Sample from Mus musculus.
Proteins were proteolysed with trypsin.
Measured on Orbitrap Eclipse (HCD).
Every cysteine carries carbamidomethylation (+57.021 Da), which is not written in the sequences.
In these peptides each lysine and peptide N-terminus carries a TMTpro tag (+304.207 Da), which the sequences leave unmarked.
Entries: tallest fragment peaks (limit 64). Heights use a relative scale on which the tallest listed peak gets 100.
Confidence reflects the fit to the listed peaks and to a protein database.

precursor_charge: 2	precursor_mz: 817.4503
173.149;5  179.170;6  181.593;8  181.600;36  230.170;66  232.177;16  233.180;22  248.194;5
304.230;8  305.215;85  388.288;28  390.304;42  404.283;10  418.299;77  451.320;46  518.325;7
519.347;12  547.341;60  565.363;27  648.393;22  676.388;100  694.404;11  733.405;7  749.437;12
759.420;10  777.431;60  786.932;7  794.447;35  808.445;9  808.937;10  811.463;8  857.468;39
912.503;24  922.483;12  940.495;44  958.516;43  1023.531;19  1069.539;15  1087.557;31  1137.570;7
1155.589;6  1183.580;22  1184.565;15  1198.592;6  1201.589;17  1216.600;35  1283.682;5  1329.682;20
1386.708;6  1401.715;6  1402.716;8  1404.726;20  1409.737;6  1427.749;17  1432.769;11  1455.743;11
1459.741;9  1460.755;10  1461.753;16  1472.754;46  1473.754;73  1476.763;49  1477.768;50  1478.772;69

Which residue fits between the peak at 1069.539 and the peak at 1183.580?
Difference 114.041, in line with asparagine (N) (residue mass 114.043).

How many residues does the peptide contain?
Residue count: 8.

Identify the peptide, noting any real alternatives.
LEETYT[Formyl]NK
Reliability: 0.90
Close rivals: n/a

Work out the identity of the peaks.
b_3	676.388
whole tag	305.215
b_1	418.299
b_4	777.431
b_2	547.341
y_1	451.320
b_5	940.495
y_5	958.516
a_1	390.304
y_4	857.468
y_7	1216.600
y_6	1087.557
y_2	565.363
a_5	912.503
a_3	648.393
b_7	1183.580
b_7 iso1	1184.565
b_6	1069.539
b_5-H2O	922.483
a_2	519.347
a_4	749.437
y_3	694.404
p-NH3 2+	808.937
b_4-H2O	759.420
p-H2O 2+	808.445
a_7	1155.589
y_7-H2O	1198.592

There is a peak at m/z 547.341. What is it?
The peak at m/z 547.341 is the ion b_2, which here means the first 2 residues (LE), charge 1+.